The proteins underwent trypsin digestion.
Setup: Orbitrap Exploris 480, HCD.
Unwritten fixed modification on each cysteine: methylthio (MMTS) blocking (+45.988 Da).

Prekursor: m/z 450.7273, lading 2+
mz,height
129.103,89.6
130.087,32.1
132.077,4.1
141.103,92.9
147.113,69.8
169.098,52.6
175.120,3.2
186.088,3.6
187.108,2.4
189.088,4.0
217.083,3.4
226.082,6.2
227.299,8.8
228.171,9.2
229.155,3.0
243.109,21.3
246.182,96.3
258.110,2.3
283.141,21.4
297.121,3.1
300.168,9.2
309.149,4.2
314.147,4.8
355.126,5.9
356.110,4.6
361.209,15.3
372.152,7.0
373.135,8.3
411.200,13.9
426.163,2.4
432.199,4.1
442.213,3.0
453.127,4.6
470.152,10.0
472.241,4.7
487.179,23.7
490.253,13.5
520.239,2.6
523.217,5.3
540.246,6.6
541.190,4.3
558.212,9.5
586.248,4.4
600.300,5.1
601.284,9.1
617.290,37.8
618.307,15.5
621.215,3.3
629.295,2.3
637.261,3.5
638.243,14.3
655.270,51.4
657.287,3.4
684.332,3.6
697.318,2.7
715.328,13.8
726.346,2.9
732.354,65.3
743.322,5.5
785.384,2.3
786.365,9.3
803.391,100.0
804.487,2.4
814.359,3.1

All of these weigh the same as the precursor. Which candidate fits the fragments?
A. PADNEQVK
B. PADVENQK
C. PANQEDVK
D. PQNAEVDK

Answer: C

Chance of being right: 0.90
Fragment assignments: 129.10 = y1-H2O, 130.09 = y1-NH3, 141.10 = a2, 147.11 = y1, 169.10 = b2, 186.09 = int. AN, 228.17 = y2-H2O, 229.16 = y2-NH3, 243.11 = int. NQ, 246.18 = y2, 258.11 = int. QE, 283.14 = b3, 314.15 = int. ANQ, 355.13 = int. QED-H2O, 361.21 = y3, 372.15 = int. NQE, 373.14 = int. QED, 411.20 = b4, 442.21 = precursor-NH3 2+, 472.24 = y4-H2O, 487.18 = int. NQED, 490.25 = y4, 523.22 = b5-NH3, 540.25 = b5, 600.30 = y5-H2O, 601.28 = y5-NH3, 618.31 = y5, 637.26 = b6-H2O, 638.24 = b6-NH3, 655.27 = b6, 715.33 = y6-NH3, 732.35 = y6, 785.38 = y7-H2O, 786.37 = y7-NH3, 803.39 = y7